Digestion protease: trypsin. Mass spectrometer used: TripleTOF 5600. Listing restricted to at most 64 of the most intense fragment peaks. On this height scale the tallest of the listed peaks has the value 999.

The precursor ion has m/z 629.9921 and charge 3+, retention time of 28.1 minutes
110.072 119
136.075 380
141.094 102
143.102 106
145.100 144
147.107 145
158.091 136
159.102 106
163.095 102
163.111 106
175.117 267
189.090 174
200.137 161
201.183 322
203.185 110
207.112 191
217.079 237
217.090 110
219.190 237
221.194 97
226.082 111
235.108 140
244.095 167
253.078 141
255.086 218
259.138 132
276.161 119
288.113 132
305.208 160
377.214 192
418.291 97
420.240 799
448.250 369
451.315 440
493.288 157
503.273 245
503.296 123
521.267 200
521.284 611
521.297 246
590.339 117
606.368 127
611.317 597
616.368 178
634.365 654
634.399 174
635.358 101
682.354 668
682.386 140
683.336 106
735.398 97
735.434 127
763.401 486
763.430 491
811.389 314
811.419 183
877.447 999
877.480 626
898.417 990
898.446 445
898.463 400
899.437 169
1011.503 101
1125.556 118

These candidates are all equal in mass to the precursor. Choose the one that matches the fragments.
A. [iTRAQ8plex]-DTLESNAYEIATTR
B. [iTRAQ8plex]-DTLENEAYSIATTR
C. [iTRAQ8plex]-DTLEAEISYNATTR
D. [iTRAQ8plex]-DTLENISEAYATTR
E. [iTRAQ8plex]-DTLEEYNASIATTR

Final answer: D, [iTRAQ8plex]-DTLENISEAYATTR.

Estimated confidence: high
Fragment ions: y1 = 175.117 | y2 = 276.161 | y3 = 377.214 | y4 = 448.250 | y5 = 611.317 | y6 = 682.354 | y7 = 811.389 | y8 = 898.417 | y9 = 1011.503 | y10 = 1125.556 | b1 = 420.240 | b2 = 521.284 | b3 = 634.365 | b4 = 763.401 | b5 = 877.447 | y1-NH3 = 158.091 | y2-NH3 = 259.138 | b2-H2O = 503.273 | b3-H2O = 616.368 | a2 = 493.288 | a3 = 606.368 | AY-CO internal = 207.112 | SE internal = 217.079 | AY internal = 235.108 | imm. Y = 136.075 | whole tag = 305.208